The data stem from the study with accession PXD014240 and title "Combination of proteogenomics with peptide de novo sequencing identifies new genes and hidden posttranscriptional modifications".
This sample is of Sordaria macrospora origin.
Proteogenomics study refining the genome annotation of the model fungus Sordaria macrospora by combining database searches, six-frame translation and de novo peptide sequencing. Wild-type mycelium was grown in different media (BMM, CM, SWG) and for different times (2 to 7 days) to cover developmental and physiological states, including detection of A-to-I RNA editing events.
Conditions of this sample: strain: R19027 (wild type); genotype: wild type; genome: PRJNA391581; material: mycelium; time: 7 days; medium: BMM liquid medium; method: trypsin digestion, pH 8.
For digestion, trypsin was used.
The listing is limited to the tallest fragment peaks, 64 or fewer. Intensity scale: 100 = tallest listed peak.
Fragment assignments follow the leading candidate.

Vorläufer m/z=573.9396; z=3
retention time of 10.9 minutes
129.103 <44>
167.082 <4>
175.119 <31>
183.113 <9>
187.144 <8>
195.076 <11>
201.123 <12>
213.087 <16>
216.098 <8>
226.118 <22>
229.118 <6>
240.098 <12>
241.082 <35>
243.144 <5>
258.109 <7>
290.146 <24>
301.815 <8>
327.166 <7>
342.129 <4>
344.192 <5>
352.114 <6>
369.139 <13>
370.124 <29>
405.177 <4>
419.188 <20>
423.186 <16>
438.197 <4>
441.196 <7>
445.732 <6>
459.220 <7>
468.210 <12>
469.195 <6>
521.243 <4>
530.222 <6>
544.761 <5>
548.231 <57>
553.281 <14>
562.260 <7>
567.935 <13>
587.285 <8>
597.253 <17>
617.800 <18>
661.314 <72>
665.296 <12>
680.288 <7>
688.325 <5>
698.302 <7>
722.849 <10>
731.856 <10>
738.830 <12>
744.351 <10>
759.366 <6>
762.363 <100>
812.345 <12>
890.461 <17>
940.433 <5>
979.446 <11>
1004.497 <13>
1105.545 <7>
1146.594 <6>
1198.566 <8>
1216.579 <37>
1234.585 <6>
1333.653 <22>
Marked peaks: y1 at 175.119, int(EV-CO) at 201.123, int(TN) at 216.098, int(EV) at 229.118, b2-H2O at 240.098, b2-NH3 at 241.082, int(NK) at 243.144, b2 at 258.109, y2 at 290.146, int(TNK) at 344.192, b3-H2O at 369.139, b3-NH3 at 370.124, y3 at 419.188, y7^2+ at 445.732, b4-H2O at 468.210, b4-NH3 at 469.195, b9-H2O^2+ at 521.243, y4-H2O at 530.222, y9-NH3^2+ at 544.761, y4 at 548.231, y9^2+ at 553.281, precursor-H2O^3+ at 567.935, b5-H2O at 597.253, y10^2+ at 617.800, y5 at 661.314, b6-H2O at 698.302, y12-H2O^2+ at 722.849, y12^2+ at 731.856, y6-H2O at 744.351, y6 at 762.363, b7-H2O at 812.345, y7 at 890.461, b8-H2O at 940.433, y8 at 1004.497, y9 at 1105.545, y10-H2O at 1216.579, y10 at 1234.585, y11 at 1333.653
Candidate: QEEVETNKTIEEDR, 99%
Molecular formula: C69H114N20O31
Theoretical neutral mass: 1718.7959 Da
Share of listed intensity explained: 73%
Cleavages seen: 12 of 13
Organism: Sordaria macrospora
Precursor neutral mass: 1718.797 Da